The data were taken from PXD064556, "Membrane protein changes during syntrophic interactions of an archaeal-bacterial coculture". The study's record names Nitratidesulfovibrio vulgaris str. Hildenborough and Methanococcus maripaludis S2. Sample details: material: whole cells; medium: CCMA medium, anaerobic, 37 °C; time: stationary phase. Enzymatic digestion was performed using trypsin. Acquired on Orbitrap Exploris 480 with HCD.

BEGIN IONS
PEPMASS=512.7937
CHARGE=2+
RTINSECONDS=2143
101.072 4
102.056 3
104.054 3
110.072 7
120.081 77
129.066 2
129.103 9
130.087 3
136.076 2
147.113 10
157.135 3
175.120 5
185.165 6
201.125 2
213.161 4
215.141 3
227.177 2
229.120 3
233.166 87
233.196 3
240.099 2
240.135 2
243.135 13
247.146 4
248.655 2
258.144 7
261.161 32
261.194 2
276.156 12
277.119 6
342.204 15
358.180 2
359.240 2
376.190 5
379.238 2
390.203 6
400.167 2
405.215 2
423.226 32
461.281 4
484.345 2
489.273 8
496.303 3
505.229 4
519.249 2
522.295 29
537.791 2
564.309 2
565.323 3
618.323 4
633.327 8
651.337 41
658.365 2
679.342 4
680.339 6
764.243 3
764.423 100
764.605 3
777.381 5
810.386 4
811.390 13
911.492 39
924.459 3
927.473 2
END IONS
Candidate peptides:
1) LFIEVFEK (99%)
Formula: C51H77N9O13
Explained intensity: 82%
Cleavages seen: 7 of 7
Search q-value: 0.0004
Protein: GMP synthase [glutamine-hydrolyzing] subunit B (guaAB, Q6LYU3)
Species: Methanococcus maripaludis
Matched peaks: 147.113 (y1), 276.156 (y2), 423.226 (y3), 522.295 (y4), 651.337 (y5), 764.423 (y6), 911.492 (y7), 261.161 (b2), 129.103 (y1-H2O), 130.087 (y1-NH3), 258.144 (y2-H2O), 405.215 (y3-H2O), 633.327 (y5-H2O), 233.166 (a2), 201.125 (internal EV-CO), 215.141 (internal IE-CO), 229.120 (internal EV), 243.135 (internal IE), 247.146 (internal VF), 277.119 (internal FE), 342.204 (internal IEV), 358.180 (internal EVF-H2O), 376.190 (internal EVF), 390.203 (internal FIE), 489.273 (internal FIEV), 505.229 (internal EVFE), 102.056 (immonium E), 120.081 (immonium F)